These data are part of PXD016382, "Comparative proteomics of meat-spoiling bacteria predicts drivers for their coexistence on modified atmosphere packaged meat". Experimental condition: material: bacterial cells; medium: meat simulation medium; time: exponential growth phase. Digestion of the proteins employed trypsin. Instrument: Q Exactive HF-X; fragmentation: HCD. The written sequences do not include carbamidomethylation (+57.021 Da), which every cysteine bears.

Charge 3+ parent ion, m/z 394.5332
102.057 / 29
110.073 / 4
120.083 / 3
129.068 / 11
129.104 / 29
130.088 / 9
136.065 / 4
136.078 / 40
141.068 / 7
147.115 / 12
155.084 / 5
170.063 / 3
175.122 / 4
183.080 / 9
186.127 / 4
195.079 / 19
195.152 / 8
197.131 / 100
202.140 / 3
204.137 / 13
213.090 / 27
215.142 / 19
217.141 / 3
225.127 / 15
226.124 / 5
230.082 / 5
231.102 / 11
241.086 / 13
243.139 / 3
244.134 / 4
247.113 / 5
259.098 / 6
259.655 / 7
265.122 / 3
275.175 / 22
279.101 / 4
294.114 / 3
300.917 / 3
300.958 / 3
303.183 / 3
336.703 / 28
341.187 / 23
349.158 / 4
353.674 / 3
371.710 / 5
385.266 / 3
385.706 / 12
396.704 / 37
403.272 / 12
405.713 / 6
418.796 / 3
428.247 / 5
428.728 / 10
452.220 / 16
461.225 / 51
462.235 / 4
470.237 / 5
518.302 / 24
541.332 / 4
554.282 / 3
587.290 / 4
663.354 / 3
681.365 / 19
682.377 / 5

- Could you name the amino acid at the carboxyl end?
  Lysine (K)

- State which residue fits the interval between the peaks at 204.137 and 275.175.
  That is a gap of 71.038, so it matches alanine (A) (residue mass 71.037).

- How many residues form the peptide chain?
  Its length is 10 residues.

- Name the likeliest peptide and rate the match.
  ELEEYDKAGK
Assignment confidence: 0.99

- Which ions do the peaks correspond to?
  y1 147.115; y2 204.137; y3 275.175; y4 403.272; y4(2+) 202.140; y5 518.302; y5(2+) 259.655; y6 681.365; y6(2+) 341.187; y7(2+) 405.713; y8(2+) 470.237; b2 243.139; y1-H2O 129.104; y1-NH3 130.088; y2-H2O 186.127; y6-H2O 663.354; y7-H2O(2+) 396.704; y8-H2O(2+) 461.225; b2-H2O 225.127; a1 102.057; a2 215.142; internal-AG 129.068; internal-EE-CO 231.102; internal-EE-H2O 241.086; internal-DK 244.134; internal-EE 259.098; internal-YD 279.101; immonium Y 136.078

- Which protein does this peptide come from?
  Uncharacterized protein (ypiA, A0A2X0QDF5, Brochothrix thermosphacta), residues 356 to 365; the same sequence is also encoded elsewhere (other genes: 1).

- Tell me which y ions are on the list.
  y1, y2, y3, y4, y5, y6, y7 and y8.